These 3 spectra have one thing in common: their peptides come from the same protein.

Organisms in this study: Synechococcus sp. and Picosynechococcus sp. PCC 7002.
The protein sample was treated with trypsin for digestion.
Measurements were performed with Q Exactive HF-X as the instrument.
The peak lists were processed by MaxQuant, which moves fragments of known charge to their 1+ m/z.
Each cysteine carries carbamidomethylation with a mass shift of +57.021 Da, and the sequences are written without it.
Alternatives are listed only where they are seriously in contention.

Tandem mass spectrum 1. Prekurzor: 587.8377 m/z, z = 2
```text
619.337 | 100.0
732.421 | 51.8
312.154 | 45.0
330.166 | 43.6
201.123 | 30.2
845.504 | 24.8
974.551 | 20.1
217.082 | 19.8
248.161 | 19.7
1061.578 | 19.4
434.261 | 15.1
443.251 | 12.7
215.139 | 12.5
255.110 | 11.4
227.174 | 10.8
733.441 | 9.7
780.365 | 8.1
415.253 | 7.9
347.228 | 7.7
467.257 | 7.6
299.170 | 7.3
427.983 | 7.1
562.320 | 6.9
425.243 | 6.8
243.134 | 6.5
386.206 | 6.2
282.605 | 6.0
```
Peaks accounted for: 248.161 is y2 +TK; 347.228 is y3 +V; 434.261 is y4 +S; 562.320 is y5 +Q; 619.337 is y6 +G; 732.421 is y7 +L; 845.504 is y8 +L; 974.551 is y9 +E; 1061.578 is y10 +S; 201.123 is b2 +LS; 330.166 is b3 +E; 443.251 is b4 +L; 312.154 is b3-H2O; 425.243 is b4-H2O; 415.253 is a4; 215.139 is int. EL-CO; 217.082 is int. SE; 227.174 is int. LL; 243.134 is int. EL; 299.170 is int. LGQ; 386.206 is int. LGQS
Best candidate: LSELLGQSVTK
Match confidence: confident, 99%

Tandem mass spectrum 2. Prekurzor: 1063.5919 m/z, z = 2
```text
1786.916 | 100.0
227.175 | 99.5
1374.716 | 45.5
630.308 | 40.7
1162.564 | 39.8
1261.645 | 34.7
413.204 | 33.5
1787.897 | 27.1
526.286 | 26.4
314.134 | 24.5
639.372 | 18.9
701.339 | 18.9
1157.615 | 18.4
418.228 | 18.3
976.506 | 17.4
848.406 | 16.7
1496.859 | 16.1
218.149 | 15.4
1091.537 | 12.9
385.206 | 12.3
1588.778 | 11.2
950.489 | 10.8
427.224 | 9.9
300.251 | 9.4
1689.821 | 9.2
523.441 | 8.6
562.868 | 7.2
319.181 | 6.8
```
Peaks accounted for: 218.149 is y2 +AK; 418.228 is y4 +AE; 630.308 is y6 +PD; 701.339 is y7 +A; 848.406 is y8 +F; 976.506 is y9 +K; 1091.537 is y10 +D; 1162.564 is y11 +A; 1261.645 is y12 +V; 1374.716 is y13 +I; 1786.916 is y17; 950.489 is y18++ +L; 227.175 is b2 +IL; 1496.859 is b14; 314.134 is int. PTD; 413.204 is int. PTDV; 526.286 is int. PTDVI
Best candidate: ILLPTDVIVADKFAPDAEAK
Match confidence: confident, 99%

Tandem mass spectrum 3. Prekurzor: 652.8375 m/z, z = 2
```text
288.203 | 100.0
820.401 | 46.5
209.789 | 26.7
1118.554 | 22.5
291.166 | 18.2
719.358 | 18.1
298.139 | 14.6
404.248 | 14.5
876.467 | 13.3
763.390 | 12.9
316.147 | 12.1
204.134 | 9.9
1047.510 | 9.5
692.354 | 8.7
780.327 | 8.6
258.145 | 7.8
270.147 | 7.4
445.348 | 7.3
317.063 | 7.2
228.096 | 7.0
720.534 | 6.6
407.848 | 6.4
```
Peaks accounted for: 204.134 is y2 +GK; 291.166 is y3 +S; 404.248 is y4 +L; 719.358 is y7 +EAD; 820.401 is y8 +T; 1118.554 is y11 +ANL; 258.145 is b3 +SVA
Best candidate: SVANLTEADLSGK
Match confidence: confident, 99%

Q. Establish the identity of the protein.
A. Phosphoglycerate kinase (pgk, B1XNQ1, Picosynechococcus sp.).

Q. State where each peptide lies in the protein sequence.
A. SVANLTEADLSGK (5-17), LSELLGQSVTK (84-94), ILLPTDVIVADKFAPDAEAK (262-281).

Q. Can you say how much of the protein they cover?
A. 11%, that is 44 of 398 residues.